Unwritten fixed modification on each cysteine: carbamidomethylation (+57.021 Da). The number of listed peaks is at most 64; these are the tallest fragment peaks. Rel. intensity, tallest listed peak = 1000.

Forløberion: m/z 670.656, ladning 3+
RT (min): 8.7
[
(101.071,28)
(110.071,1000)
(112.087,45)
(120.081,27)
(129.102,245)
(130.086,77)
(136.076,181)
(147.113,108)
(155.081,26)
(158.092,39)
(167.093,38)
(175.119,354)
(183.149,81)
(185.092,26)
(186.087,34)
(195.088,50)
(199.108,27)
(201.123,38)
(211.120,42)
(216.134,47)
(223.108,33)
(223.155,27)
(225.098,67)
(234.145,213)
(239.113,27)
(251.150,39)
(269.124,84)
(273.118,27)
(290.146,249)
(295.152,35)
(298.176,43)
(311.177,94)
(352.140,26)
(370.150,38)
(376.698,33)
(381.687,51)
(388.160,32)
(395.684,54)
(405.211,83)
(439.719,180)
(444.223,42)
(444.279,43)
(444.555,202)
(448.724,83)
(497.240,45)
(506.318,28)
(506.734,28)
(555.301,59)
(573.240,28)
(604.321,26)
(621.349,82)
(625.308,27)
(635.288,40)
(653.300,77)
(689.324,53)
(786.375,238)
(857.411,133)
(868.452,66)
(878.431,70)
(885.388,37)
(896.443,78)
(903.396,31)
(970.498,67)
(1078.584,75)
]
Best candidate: YSHGQTQTHLAPGNIDDR (99%)
Elemental formula: C84H128N28O30
Bonds covered: 9 of 17
Measured neutral mass: 2008.946 Da
Cleavage: one end was not made by the enzyme
Order taken from the database: Y1-H3, G4-Q5, T6-T8, G13-D16
Annotation: 101.07: Q immonium, 110.07: H immonium, 112.09: R-NH3 immonium, 136.08: Y immonium, 155.08: internal PG, 158.09: y(1)-NH3, 167.09: internal HG-CO, 175.12: y(1), 186.09: internal GQ, 195.09: internal HG, 211.12: internal TH-CO, 223.11: a(2), 223.16: internal HL-CO, 225.10: internal SH, 239.11: internal TH, 251.15: internal HL, 269.12: internal PGN, 273.12: y(2)-NH3, 290.15: y(2), 370.15: b(3)-H2O, 388.16: b(3), 573.24: b(5), 689.32: y(6), 786.38: y(7), 857.41: y(8), 885.39: b(8)-H2O, 903.40: b(8), 970.50: y(9)

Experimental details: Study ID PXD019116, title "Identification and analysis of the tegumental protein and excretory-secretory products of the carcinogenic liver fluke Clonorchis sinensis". The study covers Rattus norvegicus and Clonorchis sinensis. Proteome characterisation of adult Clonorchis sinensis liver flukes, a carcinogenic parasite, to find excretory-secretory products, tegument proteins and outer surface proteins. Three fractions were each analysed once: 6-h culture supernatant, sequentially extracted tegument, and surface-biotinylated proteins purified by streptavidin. Recorded for this sample: time: adult stage. Proteolysis was carried out with trypsin. Instrument for these spectra: LTQ Orbitrap Elite.